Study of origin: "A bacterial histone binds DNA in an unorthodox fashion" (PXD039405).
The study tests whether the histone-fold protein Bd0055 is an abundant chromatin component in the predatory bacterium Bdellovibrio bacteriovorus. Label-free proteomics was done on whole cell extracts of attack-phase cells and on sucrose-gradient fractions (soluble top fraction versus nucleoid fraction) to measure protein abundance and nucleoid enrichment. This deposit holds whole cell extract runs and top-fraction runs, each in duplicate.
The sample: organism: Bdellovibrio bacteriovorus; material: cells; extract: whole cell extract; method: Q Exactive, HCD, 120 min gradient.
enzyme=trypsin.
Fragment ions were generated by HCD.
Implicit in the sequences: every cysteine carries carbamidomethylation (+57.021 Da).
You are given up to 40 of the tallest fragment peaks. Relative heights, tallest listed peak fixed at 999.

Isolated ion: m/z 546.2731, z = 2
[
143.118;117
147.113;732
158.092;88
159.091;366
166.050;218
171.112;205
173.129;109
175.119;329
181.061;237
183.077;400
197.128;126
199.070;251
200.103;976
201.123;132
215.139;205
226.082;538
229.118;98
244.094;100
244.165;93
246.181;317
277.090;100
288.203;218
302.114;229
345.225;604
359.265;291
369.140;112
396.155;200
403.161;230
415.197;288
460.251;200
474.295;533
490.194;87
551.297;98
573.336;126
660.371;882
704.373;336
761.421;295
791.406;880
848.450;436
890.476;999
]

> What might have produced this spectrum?
ENSTWDLVK
Confidence: confident

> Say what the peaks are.
147.113 is y1 | 159.091 is imm W | 226.082 is b2-H2O | 244.094 is b2 | 246.181 is y2 | 359.265 is y3 | 403.161 is int TWD | 415.197 is int WDL | 474.295 is y4 | 490.194 is int STWD | 660.371 is y5 | 761.421 is y6 | 848.450 is y7
Further peaks fit a co-eluting peptide: AQVSMLDGIR [z=2] - 175.119 is y1 | 200.103 is b2 | 288.203 is y2 | 345.225 is y3 | 460.251 is y4 | 573.336 is y5 | 704.373 is y6 | 791.406 is y7 | 890.476 is y8